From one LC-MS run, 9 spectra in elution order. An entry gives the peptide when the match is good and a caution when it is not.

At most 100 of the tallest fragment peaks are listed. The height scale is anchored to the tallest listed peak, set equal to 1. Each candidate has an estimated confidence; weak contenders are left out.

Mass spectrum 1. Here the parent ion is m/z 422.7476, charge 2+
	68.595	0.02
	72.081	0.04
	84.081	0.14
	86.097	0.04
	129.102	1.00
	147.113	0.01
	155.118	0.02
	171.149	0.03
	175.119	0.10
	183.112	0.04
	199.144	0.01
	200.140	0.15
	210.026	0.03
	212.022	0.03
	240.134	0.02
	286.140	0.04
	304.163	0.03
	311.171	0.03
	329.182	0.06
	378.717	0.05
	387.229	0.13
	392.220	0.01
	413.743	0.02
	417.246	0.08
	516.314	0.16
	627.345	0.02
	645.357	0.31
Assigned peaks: 175.119 [y1+], 304.163 [y2+], 417.246 [y3+], 516.314 [y4+], 645.357 [y5+], 387.229 [y6++], 200.140 [b2+], 329.182 [b3+], 627.345 [y5-H2O+], 378.717 [y6-NH3++], 183.112 [b2-NH3+], 311.171 [b3-H2O+], 413.743 [precursor-H2O++], 72.081 [imm V], 84.081 [imm K-NH3], 86.097 [imm L/I]
Hits:
  AKEVIER (confidence 0.98)
PTMs: none
Calculated mass: 843.4814 Da
Mass error: -0.9 ppm
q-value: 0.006
Observed mass: 843.481 Da

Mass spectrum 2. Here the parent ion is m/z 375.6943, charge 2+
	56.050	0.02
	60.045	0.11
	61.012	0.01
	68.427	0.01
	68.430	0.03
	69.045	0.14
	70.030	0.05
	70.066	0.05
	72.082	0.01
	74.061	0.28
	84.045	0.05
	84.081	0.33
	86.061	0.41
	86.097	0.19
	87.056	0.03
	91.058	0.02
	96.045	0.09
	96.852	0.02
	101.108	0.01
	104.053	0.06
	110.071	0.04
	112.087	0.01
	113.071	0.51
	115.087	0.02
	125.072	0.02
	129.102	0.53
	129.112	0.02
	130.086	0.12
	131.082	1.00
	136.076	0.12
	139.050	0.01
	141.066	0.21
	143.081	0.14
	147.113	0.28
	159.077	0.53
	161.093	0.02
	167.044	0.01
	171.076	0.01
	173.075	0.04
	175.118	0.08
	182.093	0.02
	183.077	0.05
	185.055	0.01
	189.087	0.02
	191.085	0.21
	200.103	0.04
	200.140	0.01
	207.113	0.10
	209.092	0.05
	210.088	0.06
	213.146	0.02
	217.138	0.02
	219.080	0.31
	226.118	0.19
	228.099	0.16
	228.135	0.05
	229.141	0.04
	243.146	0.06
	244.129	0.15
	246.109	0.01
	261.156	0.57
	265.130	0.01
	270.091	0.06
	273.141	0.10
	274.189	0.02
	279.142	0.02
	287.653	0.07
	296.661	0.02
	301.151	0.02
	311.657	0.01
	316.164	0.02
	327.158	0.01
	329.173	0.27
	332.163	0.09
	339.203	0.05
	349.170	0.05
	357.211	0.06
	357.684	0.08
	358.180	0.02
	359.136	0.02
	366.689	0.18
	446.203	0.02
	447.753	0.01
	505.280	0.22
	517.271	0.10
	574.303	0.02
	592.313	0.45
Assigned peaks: nothing assigned
Hits: no reliable match
Observed mass: 749.374 Da

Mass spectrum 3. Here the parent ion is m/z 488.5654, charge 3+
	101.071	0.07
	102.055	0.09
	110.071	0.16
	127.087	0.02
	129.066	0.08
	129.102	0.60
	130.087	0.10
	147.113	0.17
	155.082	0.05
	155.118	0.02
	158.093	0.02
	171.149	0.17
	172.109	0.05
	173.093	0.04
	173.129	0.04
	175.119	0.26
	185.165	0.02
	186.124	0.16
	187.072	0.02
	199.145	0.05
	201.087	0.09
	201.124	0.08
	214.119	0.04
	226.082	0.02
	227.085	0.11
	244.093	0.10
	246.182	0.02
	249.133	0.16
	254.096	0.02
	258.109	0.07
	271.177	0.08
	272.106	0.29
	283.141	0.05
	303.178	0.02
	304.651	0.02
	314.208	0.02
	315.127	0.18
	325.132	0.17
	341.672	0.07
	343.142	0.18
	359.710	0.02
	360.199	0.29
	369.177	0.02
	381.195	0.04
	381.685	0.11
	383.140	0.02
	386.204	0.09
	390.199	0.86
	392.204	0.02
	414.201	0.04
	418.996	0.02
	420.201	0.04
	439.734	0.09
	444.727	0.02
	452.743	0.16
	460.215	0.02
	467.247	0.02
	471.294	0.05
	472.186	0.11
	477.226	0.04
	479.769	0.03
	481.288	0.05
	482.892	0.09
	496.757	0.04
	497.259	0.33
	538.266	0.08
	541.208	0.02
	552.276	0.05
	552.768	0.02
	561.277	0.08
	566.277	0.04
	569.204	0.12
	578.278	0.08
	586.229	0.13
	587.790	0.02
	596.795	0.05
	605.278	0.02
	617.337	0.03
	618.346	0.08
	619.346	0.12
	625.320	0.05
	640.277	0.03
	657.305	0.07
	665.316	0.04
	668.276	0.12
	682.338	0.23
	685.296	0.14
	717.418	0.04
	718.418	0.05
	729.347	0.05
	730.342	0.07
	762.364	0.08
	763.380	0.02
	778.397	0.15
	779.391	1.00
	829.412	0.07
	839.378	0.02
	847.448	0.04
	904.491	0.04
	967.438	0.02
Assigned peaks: nothing assigned
Hits: unassigned
Observed mass: 1462.674 Da

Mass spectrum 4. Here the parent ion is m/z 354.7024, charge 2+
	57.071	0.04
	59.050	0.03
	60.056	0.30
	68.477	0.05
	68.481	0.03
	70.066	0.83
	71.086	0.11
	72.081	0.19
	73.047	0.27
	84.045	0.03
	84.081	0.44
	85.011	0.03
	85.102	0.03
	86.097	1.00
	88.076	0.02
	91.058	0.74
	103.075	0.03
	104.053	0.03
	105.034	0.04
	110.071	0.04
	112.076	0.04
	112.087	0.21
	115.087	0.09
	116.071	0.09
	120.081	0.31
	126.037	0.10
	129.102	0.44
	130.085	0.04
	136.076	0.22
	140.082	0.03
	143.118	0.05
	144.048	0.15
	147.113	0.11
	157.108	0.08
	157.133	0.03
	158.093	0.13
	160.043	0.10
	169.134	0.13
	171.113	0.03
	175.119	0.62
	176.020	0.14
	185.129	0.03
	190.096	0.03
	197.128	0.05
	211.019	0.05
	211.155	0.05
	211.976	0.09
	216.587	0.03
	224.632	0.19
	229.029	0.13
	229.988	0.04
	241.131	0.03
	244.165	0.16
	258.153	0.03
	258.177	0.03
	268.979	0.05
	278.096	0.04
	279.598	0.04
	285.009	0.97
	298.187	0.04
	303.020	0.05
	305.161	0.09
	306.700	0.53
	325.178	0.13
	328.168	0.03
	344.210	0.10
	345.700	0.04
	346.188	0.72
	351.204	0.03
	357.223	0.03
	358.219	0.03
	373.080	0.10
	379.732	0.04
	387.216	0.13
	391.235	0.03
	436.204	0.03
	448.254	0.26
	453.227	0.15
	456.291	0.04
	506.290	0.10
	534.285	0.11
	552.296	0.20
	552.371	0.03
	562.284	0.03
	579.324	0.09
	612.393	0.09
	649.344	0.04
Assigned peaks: nothing assigned
Hits: unidentified
Observed mass: 707.390 Da

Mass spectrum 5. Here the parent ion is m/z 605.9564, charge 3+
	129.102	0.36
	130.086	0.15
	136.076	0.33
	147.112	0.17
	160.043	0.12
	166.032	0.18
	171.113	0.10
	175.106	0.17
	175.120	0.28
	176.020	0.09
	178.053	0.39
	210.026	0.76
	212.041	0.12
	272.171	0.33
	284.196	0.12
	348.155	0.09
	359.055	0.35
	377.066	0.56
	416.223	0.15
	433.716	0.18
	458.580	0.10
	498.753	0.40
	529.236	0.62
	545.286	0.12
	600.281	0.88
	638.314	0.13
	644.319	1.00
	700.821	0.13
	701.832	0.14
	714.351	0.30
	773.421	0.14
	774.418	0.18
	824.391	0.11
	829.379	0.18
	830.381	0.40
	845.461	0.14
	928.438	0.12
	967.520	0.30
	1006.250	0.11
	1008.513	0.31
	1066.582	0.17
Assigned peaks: 175.120 [y1+], 416.223 [y4+], 644.319 [y12++], 701.832 [y13++], 830.381 [y15++], 529.236 [b4+], 700.821 [b12++], 928.438 [y9-NH3+], 600.281 [precursor-NH3+++]
Hits:
  RQEDGERLANAC(cam)PSGR (confidence 0.90)
PTMs: carbamidomethylation on C12
Calculated mass: 1814.8442 Da
Mass error: +1.7 ppm
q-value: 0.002
Observed mass: 1814.847 Da

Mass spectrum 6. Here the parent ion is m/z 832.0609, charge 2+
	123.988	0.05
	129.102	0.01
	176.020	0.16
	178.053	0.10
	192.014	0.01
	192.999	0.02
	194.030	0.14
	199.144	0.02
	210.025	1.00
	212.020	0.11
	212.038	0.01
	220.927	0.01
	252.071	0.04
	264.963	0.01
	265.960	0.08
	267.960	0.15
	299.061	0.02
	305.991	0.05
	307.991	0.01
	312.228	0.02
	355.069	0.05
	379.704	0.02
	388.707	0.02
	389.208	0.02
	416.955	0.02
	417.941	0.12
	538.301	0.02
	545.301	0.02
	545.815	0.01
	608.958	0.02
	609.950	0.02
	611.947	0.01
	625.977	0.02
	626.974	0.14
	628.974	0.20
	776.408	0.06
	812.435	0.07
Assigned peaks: nothing assigned
Hits: no confident match
Observed mass: 1662.107 Da

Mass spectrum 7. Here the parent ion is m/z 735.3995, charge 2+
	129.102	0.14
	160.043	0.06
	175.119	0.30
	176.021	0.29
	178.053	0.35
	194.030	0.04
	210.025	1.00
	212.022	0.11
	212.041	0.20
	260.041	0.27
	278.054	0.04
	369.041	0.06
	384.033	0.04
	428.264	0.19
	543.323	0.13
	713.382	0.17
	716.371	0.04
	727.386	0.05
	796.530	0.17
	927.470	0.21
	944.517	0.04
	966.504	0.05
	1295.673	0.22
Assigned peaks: 175.119 [y1+], 716.371 [y6+], 927.470 [y8+], 543.323 [b5+], 1295.673 [b12+]
Hits:
  TATLRPNPMVVDR (confidence 0.80)
Observed mass: 1468.784 Da

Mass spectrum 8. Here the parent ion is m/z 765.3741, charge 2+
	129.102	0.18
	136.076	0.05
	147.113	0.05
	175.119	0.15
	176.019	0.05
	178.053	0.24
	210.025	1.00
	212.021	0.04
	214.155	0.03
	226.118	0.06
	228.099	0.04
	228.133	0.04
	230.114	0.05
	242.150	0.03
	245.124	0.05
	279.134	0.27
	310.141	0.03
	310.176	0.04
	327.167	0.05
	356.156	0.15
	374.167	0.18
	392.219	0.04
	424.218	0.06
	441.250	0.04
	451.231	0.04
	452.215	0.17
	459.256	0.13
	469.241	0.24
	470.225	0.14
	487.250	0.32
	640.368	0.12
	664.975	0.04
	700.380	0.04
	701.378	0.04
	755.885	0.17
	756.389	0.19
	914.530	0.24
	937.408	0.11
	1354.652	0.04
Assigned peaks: nothing assigned
Hits: no confident match
Observed mass: 1528.734 Da

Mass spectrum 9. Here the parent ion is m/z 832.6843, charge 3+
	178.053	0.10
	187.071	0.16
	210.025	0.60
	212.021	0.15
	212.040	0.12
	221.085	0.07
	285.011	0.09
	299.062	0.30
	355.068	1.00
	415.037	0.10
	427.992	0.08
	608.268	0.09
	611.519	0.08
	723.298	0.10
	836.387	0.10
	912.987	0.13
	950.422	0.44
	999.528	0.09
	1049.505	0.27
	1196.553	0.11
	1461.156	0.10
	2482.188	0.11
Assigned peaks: nothing assigned
Hits: none found
Observed mass: 2495.031 Da

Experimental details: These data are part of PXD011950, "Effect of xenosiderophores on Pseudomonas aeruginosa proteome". The sample was prepared from Pseudomonas aeruginosa PAO1. Cells lysed by sonication; protein precipitated with ammonium acetate in methanol, reduced, alkylated and digested with trypsin; nanoLC-MS/MS on an EASY-nLC 1000 with a Q Exactive Plus, label-free shotgun proteomics. The sample: strain: PAO1; material: cell lysate; medium: iron-starvation medium. Protease for the digest: trypsin.